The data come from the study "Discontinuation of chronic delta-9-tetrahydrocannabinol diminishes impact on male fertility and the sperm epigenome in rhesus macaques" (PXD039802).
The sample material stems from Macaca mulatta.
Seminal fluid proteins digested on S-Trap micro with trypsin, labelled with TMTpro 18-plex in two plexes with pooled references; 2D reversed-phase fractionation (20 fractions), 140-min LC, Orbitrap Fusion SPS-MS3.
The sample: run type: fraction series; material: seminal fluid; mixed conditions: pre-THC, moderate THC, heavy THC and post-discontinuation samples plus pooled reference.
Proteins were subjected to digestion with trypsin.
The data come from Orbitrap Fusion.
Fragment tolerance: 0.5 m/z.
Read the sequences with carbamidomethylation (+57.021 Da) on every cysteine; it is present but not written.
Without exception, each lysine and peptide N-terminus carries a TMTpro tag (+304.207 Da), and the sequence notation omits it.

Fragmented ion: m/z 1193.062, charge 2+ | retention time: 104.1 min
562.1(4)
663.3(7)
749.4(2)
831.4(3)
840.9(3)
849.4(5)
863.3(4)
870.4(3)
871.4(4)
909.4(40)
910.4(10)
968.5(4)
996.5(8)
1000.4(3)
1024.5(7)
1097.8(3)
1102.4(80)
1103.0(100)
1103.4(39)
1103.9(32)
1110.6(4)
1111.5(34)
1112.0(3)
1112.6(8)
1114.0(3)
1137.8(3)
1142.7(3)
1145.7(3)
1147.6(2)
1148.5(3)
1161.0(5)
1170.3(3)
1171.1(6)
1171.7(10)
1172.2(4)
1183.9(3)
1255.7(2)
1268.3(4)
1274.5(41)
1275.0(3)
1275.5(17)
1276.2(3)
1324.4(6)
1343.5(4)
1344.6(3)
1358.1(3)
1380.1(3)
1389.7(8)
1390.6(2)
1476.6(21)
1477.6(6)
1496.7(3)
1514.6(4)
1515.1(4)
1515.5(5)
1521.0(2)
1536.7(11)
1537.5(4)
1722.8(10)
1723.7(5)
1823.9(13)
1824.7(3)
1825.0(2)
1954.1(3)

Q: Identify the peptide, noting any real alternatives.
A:
* GAETWFDSYDCSQFVLR | 0.99

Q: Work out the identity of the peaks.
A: 749.4: y6 | 909.4: y7 | 1024.5: y8 | 1274.5: y10 | 1389.7: y11 | 1536.7: y12 | 1722.8: y13 | 1823.9: y14 | 663.3: b4 | 849.4: b5 | 996.5: b6 | 1111.5: b7 | 1476.6: b10 | 1723.7: b12 | 831.4: b5-H2O | 968.5: a6 | 910.4: y7 13C | 1390.6: y11 13C | 1477.6: b10 13C | 1537.5: y12 13C

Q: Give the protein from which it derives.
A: Bis(monoacylglycero)phosphate synthase CLN5 (CLN5, A0A5F7ZD13), residues 241 to 257 (shared; other genes: 1).

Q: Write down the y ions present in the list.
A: y6, y7, y8, y10, y11, y12, y13 and y14.

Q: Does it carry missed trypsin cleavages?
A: Missed cleavages: none.

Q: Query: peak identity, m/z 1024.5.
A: The peak at m/z 1024.5 belongs to y8, i.e. the last 8 residues (DCSQFVLR), charge 1+.